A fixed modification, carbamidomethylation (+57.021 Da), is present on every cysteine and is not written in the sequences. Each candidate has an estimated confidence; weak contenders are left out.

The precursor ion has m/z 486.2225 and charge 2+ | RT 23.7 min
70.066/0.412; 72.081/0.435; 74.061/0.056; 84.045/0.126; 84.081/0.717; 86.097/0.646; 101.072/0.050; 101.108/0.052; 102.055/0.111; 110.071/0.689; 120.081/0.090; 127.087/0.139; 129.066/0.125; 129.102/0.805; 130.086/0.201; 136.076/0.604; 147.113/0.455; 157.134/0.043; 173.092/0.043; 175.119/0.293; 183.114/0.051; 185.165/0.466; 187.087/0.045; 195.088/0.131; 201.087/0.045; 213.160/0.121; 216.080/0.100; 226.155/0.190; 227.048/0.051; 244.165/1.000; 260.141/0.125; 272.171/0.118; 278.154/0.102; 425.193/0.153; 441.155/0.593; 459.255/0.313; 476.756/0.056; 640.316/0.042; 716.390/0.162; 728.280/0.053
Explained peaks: y1 at 147.113, y2 at 244.165, b3 at 425.193, b6 at 728.280, y1-H2O at 129.102, y1-NH3 at 130.086, y2-H2O at 226.155, a1 at 74.061, a2 at 260.141, HGMD internal at 441.155, immonium P at 70.066, immonium K-NH3 at 84.081, immonium K at 101.108, immonium H at 110.071
Ranked matches: {"TWHGMDPK": "probable"}
PTMs: none
Monoisotopic mass: 970.4331 Da
Mass error: -2.7 ppm
Explained intensity: 55%
Cleavages seen: 3 of 7
Protein: Rab GDP dissociation inhibitor (DPMN_121140, A0A9D4GSZ6)
Location: 157-164
Organism: Dreissena polymorpha
Observed mass: 970.430 Da

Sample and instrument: The origin of the sample is Dreissena polymorpha. Cleaved with trypsin. The instrument in this experiment was Q Exactive.